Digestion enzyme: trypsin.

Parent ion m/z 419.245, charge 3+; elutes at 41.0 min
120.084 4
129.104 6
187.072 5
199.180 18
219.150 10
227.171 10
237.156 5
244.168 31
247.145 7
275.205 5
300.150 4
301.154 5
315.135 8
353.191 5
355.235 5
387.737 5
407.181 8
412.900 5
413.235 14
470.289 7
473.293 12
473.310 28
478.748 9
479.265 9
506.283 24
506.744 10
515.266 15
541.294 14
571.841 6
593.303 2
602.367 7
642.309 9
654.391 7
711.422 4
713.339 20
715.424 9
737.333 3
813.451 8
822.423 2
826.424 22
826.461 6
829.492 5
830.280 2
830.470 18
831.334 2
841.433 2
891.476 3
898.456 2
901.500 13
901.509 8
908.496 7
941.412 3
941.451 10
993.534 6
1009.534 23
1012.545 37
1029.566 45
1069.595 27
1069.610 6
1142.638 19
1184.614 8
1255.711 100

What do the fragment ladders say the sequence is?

The neutral mass of the precursor (m/z 419.245, 3+) is 1254.713 Da.

The y-ion series, read from the C-terminus, with a start of 19.018 (water plus a proton):
y2 275.205: +256.187 = perhaps K + K
y4 473.310: +198.105 = a gap that may be P + T (this step gives no order)
y6 715.424: +242.114 = a gap that may be E + L/I, or N + Q (this step gives no order)
y7 830.470: +115.046 = D
y8 901.500: +71.030 = A
y9 1029.566: +128.066 = Q
y10 1142.638: +113.072 = L/I
How far from the last y ion to MH+? 113.08 = L/I

b ladder, starting at 1.007 for a proton, read from the N-terminus:
b? 355.235: +354.228 = residues left unassigned
b? 541.294: +186.059 = a gap that may be A + D, or E + G (this step gives no order)
b? 654.391: +113.097 = L/I

Joining the ladders at b 654.391 and y 473.310: 129.03 = E

What the steps support is LLQADLE{198.105}{256.187}; they leave the rest open. Read L as L or I.

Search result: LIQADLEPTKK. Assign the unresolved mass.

198.105 Da is PT, whose residues add up to 198.100.
256.187 Da is KK, whose residues add up to 256.190.
Total: 1254.718 Da calculated, 1254.713 Da from the precursor.

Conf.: near certain, 99%
Interpreted peaks: 275.21 -> y2; 473.31 -> y4; 237.16 -> y4++; 715.42 -> y6; 830.47 -> y7; 901.50 -> y8; 1029.57 -> y9; 1142.64 -> y10; 355.24 -> b3; 541.29 -> b5; 654.39 -> b6; 129.10 -> y1-H2O; 813.45 -> y7-NH3; 1012.55 -> y9-NH3; 506.28 -> y9-H2O++; 199.18 -> a2